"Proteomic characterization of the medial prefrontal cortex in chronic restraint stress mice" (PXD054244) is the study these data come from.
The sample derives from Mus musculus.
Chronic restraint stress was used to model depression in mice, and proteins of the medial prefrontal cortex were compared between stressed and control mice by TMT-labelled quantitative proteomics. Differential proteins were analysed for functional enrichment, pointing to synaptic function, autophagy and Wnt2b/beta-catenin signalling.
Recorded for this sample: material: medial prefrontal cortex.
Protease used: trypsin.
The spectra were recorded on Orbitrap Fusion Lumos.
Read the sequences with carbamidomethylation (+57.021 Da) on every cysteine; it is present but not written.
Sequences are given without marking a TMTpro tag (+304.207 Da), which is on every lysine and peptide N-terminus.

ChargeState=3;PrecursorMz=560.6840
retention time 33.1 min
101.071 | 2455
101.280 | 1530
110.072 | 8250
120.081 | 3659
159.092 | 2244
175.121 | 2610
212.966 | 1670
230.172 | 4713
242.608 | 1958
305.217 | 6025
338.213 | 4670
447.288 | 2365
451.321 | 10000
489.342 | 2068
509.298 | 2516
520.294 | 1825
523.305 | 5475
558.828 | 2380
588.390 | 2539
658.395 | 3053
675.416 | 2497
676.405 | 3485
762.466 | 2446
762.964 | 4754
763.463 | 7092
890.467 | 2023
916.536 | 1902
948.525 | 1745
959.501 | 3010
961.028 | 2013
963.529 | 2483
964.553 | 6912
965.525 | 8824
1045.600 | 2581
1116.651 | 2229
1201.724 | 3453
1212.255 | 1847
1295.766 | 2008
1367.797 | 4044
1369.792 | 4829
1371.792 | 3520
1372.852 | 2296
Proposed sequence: RVDIQEALK
Certainty: 0.98
Theoretical neutral mass: 1679.0227 Da
Matched intensity: 32%
Backbone bonds with an ion: 5 of 8
Species: Mus musculus
Stretches of unproven order: R1-D3, I4-Q5
Fragment assignments:
  451.32 y1
  305.22 whole tag
  523.31 b6²⁺
  338.21 b3²⁺
  1201.72 y8-H2O
  658.40 b3-NH3
  1045.60 b6
  675.42 b3
  101.07 imm Q
  558.83 b7²⁺
  1116.65 b7
  916.54 b5